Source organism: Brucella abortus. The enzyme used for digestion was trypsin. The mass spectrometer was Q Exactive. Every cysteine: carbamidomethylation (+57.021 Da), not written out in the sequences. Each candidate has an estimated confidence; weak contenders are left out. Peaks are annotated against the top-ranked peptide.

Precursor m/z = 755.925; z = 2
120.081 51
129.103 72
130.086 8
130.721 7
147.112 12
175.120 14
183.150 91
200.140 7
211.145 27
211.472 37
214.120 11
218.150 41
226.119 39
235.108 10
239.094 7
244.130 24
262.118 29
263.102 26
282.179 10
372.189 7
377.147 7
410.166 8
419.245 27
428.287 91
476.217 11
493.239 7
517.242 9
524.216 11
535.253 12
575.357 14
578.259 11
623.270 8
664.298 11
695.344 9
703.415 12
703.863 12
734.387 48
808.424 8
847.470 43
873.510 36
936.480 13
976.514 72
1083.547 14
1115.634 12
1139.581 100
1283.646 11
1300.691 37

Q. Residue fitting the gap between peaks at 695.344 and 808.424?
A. The residue matching the gap of 113.080 is leucine or isoleucine (L/I), residue mass 113.084.

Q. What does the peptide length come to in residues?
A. Residue count: 14.

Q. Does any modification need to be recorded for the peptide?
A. No, there is none to report.

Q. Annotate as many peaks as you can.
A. immonium F at 120.081, y1-H2O at 129.103, y1-NH3 at 130.086, y1 at 147.112, a2 at 183.150, y2-H2O at 200.140, b2 at 211.145, y2 at 218.150, int(PIA) at 282.179, y4 at 428.287, b5-NH3 at 493.239, y5 at 575.357, b7 at 695.344, y6 at 703.415, b8 at 808.424, y8 at 873.510, b9 at 936.480, b10 at 1083.547, y10 at 1115.634, y12 at 1300.691

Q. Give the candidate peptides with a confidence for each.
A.
  PIGQNQGIQFPIAK: 0.99

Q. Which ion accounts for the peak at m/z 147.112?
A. Identity of m/z 147.112: y1 - the last residue (K), charge 1+.

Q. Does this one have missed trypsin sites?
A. No site was missed.

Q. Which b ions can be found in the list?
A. b2, b7, b8, b9 and b10.